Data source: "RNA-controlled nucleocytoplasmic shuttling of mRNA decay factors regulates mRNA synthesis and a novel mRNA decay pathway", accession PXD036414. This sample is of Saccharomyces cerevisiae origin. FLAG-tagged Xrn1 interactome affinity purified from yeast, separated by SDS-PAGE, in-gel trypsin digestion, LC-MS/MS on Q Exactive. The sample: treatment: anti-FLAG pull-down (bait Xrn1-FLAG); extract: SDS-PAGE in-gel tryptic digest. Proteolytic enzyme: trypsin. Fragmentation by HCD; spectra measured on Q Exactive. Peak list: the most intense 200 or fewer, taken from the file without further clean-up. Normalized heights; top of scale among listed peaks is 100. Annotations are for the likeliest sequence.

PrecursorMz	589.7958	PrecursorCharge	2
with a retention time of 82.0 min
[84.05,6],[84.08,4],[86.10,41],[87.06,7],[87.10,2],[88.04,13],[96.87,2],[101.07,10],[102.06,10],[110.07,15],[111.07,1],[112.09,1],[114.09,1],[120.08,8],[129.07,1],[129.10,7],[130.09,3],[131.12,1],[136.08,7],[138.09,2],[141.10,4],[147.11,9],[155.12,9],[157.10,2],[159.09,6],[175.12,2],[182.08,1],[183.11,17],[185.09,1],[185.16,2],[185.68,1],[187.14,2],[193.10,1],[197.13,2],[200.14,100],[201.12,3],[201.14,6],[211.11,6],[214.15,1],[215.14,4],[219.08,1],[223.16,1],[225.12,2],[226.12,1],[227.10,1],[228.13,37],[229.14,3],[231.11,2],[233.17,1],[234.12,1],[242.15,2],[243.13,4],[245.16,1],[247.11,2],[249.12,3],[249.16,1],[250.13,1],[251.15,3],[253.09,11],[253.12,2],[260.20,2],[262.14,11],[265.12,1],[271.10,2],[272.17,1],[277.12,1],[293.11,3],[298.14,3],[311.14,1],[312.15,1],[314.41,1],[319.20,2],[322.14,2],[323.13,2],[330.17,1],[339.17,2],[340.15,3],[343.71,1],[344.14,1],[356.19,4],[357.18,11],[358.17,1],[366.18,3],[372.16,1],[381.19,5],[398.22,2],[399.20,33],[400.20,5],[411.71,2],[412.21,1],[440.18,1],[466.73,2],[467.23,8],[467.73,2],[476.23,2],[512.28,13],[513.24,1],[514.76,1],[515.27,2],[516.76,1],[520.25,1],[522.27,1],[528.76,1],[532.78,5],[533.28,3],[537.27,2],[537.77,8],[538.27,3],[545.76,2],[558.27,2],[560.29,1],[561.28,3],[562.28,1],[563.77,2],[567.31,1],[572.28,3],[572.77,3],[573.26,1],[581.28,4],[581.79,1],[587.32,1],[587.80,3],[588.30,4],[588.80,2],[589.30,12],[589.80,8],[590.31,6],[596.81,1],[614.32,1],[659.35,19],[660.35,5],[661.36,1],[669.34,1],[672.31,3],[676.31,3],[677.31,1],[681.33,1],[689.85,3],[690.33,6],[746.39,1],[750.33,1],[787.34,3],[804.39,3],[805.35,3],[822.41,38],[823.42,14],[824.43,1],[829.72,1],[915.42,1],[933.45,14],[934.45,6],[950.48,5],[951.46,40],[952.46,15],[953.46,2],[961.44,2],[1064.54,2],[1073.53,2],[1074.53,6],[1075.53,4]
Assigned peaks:
mz,ion
200.14,a2
86.10,L/I immonium
951.46,y7
822.41,y6
228.13,b2
399.20,y3
659.35,y5
110.07,H immonium
952.46,y7 isotope
933.45,y7-H2O
823.42,y6 isotope
88.04,D immonium
512.28,y4
253.09,int. HD
262.14,y2
357.18,b3
147.11,y1
589.80,parent 2+
120.08,F immonium
467.23,y7-H2O 2+
136.08,Y immonium
129.10,y1-H2O
87.06,a1
211.11,b2-NH3
201.14,a2 isotope
934.45,y7-H2O isotope
381.19,y3-H2O
660.35,y5 isotope
400.20,y3 isotope
532.78,y8 2+
84.08,K-NH3 immonium
215.14,int. LQ[+0.9840]-CO
243.13,int. LQ[+0.9840]
581.28,parent-NH3 2+
251.15,int. IH
340.15,b3-NH3
533.28,y8 2+ isotope
561.28,int. YFIH
229.14,b2 isotope
130.09,y1-NH3
366.18,int. IHD
293.11,int. Q[+0.9840]Y
467.73,y7-H2O 2+ isotope
953.46,y7 2nd isotope
398.22,int. FIH
411.71,y6 2+
476.23,y7 2+
87.10,L/I immonium isotope
339.17,b3-H2O
1064.54,y8
223.16,int. IH-CO
661.36,y5 2nd isotope
520.25,b4
824.43,y6 2nd isotope
311.14,int. YF
562.28,int. YFIH isotope
440.18,int. Q[+0.9840]YF
412.21,y6 2+ isotope
581.79,parent-NH3 2+ isotope
265.12,int. Q[+0.9840]Y-CO
111.07,H immonium isotope
Best match: NLQ[+0.9840]YFIHDK 0.99
Formula: C55H79N13O16
Calculated monoisotopic mass: 1177.5768 Da
Precursor error: +0.2 ppm
Intensity explained: 70%
Bonds covered: 8 of 8
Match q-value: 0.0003
Measured neutral mass: 1177.577 Da
Order not shown by the fragments: none